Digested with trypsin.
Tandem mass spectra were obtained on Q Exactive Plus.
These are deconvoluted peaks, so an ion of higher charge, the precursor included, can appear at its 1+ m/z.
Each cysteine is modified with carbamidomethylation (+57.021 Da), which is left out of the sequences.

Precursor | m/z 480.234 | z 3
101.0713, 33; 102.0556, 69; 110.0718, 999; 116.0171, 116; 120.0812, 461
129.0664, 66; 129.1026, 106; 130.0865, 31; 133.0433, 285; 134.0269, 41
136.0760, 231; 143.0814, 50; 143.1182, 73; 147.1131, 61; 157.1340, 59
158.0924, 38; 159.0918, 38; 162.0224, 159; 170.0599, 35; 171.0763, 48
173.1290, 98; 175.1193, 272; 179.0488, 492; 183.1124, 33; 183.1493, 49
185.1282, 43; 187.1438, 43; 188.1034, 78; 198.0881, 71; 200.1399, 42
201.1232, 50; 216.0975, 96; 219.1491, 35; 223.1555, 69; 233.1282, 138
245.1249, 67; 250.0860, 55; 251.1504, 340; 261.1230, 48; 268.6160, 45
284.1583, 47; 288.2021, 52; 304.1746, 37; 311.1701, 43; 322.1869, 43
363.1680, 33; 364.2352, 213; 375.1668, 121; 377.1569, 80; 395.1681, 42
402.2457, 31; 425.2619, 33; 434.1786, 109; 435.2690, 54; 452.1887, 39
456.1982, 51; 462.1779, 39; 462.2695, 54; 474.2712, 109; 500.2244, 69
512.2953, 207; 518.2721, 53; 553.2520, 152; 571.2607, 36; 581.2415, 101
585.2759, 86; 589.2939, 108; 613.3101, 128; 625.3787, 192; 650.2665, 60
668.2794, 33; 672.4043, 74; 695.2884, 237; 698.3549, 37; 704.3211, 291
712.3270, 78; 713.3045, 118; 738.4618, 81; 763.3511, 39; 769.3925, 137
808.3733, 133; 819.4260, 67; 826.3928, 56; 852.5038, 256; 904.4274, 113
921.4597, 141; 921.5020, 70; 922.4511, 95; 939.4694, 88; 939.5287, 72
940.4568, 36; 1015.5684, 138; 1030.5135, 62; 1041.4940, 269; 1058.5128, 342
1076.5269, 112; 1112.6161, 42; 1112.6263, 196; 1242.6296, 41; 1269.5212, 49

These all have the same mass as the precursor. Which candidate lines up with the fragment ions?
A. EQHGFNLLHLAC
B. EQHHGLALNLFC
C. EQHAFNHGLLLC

A
Totals of matched b and y ions: 12 for A, 4 for B and 3 for C.

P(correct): 99%
Peak identities: 110.0718 is H immonium, 179.0488 is y1+, 120.0812 is F immonium, 1058.5128 is b9-H2O+, 133.0433 is C(cam) immonium, 695.2884 is b6-H2O+, 364.2352 is internal-LLH, 921.4597 is b8-H2O+, 808.3733 is b7-H2O+, 613.3101 is y5+, 713.3045 is b6+, 1076.5269 is b9+, 434.1786 is b4-H2O+, 581.2415 is b5-H2O+, 922.4511 is b8-NH3+, 939.4694 is b8+, 377.1569 is b3-H2O+, 198.0881 is b3++, 102.0556 is a1+, 500.2244 is y4+, 826.3928 is b7+, 250.0860 is y2+, 435.2690 is internal-LHLA, 456.1982 is internal-HGFN, 322.1869 is internal-HLA, 395.1681 is b3+, 1242.6296 is b11-H2O+, 452.1887 is b4+, 101.0713 is Q immonium, 363.1680 is y3+